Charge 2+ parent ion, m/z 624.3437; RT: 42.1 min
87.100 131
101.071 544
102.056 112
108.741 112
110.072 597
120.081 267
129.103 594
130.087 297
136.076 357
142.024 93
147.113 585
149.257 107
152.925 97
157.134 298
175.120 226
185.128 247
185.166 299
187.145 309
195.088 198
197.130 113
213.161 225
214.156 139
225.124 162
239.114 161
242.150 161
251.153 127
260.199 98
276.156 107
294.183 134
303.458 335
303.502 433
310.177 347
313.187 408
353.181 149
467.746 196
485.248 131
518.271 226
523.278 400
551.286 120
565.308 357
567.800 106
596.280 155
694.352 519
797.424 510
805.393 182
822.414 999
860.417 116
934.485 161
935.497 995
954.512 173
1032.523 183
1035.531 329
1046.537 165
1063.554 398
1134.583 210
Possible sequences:
1. LVTHFVQEFK [confident, 99%]
Molecular formula: C60H90N14O15 | Error: +1.5 ppm | Protein match: Heat shock 70 kDa protein cognate 4 (Hsc70-4, P11147)
Ion assignments: 101.071 is immonium Q | 102.056 is immonium E | 110.072 is immonium H | 120.081 is immonium F | 129.103 is y1-H2O | 130.087 is y1-NH3 | 147.113 is y1 | 185.166 is a2 | 213.161 is b2 | 294.183 is y2 | 467.746 is y7++ | 518.271 is y8++ | 551.286 is y4 | 567.800 is y9++ | 797.424 is y6 | 934.485 is y7 | 954.512 is b8 | 1035.531 is y8

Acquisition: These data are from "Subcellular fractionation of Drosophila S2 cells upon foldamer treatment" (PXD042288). Organism: Drosophila melanogaster. Experimental condition: material: cultured cells; medium: Schneider's Drosophila medium; time: 48 h. The proteins had been digested by trypsin. Peptides were fragmented with HCD and the spectra were recorded on Q Exactive HF.